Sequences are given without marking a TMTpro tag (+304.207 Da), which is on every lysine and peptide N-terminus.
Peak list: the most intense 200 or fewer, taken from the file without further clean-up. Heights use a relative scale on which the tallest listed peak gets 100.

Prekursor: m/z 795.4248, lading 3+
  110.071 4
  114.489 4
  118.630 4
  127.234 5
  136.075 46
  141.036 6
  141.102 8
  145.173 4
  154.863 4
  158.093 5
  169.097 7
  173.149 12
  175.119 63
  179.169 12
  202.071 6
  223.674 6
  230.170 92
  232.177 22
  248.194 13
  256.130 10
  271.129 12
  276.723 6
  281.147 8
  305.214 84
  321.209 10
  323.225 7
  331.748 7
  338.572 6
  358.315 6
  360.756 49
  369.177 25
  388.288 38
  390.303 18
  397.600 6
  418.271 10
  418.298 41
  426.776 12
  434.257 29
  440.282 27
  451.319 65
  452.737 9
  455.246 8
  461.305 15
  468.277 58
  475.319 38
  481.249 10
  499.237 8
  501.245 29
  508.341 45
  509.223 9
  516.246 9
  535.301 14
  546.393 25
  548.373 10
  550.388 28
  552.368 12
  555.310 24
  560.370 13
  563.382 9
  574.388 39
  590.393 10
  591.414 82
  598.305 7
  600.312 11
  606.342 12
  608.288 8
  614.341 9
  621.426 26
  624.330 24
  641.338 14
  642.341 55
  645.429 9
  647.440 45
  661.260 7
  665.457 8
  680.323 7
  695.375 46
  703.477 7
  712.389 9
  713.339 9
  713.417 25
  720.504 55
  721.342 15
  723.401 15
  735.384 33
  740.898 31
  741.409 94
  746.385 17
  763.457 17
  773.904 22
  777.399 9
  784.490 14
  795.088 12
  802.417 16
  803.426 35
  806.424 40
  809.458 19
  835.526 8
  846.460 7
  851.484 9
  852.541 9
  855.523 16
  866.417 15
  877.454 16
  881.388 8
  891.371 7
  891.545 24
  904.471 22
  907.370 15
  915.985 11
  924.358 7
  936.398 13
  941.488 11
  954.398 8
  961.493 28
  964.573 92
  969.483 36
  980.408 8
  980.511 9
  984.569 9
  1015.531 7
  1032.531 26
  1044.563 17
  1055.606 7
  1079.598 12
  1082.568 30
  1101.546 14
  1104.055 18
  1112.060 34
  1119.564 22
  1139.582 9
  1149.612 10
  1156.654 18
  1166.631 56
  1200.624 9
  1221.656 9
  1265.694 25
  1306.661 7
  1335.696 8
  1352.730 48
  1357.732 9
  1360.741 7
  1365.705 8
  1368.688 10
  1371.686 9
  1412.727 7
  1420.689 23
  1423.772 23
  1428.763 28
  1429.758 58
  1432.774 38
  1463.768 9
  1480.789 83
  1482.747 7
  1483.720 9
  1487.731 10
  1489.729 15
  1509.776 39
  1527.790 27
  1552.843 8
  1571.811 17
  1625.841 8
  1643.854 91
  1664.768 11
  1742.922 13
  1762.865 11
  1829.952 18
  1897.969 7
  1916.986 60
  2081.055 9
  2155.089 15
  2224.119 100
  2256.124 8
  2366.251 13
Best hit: YSSVYGASVSDEDLKR
How sure: confident
Monoisotopic mass: 2383.2516 Da
Error: +0.4 ppm
Share of listed intensity explained: 39%
Bonds covered: 14 of 15
Protein: MICOS complex subunit Mic19 (Chchd3, Q9CRB9)
Location: 49-64
Organism: Mus musculus
Order not shown by the fragments: L14-K15
Explained peaks: {"136.075": "immonium Y", "158.093": "y1-NH3", "175.119": "y1", "305.214": "cleaved tag", "360.756": "y3++", "418.271": "y4++", "440.282": "a1", "468.277": "b1", "555.310": "b2", "590.393": "y2-NH3", "614.341": "a3", "624.330": "b3-H2O", "642.341": "b3", "703.477": "y3-NH3", "712.389": "y10++", "713.417": "a4", "720.504": "y3", "723.401": "b4-H2O", "740.898": "y11++", "741.409": "b4", "835.526": "y4", "904.471": "b5", "961.493": "b6", "964.573": "y5", "1032.531": "b7", "1079.598": "y6", "1101.546": "b8-H2O", "1119.564": "b8", "1149.612": "y7-NH3", "1166.631": "y7", "1200.624": "b9-H2O", "1265.694": "y8", "1335.696": "y9-NH3", "1352.730": "y9", "1420.689": "b11", "1423.772": "y10", "1463.768": "y11-NH3", "1480.789": "y11", "1625.841": "y12-H2O", "1643.854": "y12", "1664.768": "b13", "1742.922": "y13", "1829.952": "y14", "1916.986": "y15"}

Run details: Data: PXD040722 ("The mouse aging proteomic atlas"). Sample from Mus musculus. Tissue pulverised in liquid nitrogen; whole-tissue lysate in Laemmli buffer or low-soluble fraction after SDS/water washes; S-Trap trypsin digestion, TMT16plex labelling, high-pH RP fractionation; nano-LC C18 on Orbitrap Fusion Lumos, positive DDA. Sample details: strain: C57BL/6J; genotype: wild type; mixed in run: ages 6, 15, 24 and 30 months. Digest: trypsin. Mass spectrometer used: Orbitrap Fusion Lumos.